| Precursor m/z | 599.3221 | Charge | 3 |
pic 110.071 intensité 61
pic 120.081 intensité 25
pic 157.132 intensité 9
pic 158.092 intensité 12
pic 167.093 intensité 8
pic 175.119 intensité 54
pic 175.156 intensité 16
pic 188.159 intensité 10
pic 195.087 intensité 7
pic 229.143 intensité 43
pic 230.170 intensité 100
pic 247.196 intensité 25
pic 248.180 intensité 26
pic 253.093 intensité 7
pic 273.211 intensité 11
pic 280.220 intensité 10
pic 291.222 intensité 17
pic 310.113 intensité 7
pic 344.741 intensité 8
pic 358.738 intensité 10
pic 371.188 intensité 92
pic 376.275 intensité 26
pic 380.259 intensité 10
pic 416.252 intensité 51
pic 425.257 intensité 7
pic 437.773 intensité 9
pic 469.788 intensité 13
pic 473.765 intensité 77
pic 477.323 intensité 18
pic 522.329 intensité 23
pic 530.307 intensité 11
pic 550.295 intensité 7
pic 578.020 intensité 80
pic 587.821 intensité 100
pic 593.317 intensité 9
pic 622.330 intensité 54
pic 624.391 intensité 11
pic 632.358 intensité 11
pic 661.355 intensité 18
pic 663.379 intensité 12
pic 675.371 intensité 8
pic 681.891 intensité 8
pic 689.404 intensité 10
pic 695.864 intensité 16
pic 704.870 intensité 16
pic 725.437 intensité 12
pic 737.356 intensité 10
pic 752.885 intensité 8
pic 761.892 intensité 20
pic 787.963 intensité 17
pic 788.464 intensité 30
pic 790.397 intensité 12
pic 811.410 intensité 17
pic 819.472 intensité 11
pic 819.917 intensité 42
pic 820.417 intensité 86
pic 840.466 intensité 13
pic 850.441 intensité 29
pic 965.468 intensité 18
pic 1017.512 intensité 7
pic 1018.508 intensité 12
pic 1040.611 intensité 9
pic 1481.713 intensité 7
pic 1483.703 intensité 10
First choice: [TMT6plex]-K[TMT6plex]EDDLDFSNVR (probable, 90%)
Molecular formula: C72[13C]8H128N18[15N]2O26 | Monoisotopic mass: 1794.9518 Da | Error: -4.1 ppm | Explained intensity: 42% | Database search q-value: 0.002 | From protein: Uncharacterized protein PF3D7_1120000 (PF11_0207, Q8IIG7) | Neutral mass: 1794.944 Da | Stretches of unproven order: K1-E2
Labelled peaks:
  230.170 tag ion
  587.821 b6^2
  473.765 b4^2
  622.330 y5
  175.119 y1
  416.252 b3^2
  850.441 y7
  120.081 imm(F)
  761.892 b9^2
  965.468 y8
  661.355 b7^2
  695.864 b8-18^2
  704.870 b8^2
  158.092 y1-17
  530.307 b5^2
  358.738 b2^2
  737.356 y6
  593.317 precursor-18^3
  752.885 b9-18^2

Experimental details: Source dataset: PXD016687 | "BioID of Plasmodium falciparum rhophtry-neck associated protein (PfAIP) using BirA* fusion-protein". Species of origin: Plasmodium falciparum. Schizont-stage infected erythrocytes purified, lysed; streptavidin pull-down of biotinylated proteins, on-bead trypsin digestion, TMT6plex labelling and pooling; nanoLC C18 (HSS T3), Q Exactive Plus, positive DDA. Experimental condition: material: schizont-infected erythrocytes; genotype: PfAIP-2xFKBP-GFP with mCherry-FRB-BirA* ligase; extract: streptavidin enrichment of biotinylated proteins; method: TMT labelling, nanoLC-MS/MS Q Exactive Plus, positive DDA; mixed samples: rapalog-treated and untreated. Digestion: trypsin.